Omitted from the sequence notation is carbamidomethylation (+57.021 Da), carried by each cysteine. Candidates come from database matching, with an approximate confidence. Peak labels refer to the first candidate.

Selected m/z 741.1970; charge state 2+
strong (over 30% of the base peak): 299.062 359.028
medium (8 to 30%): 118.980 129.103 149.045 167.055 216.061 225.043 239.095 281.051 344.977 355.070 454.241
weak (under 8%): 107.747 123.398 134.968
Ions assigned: -
Best match: no peptide assigned
Neutral mass: 1480.379 Da

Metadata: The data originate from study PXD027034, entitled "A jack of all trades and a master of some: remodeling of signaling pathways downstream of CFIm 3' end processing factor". This one is from Homo sapiens. Sample conditions: material: cultured cells (cell line). The data come from Q Exactive HF.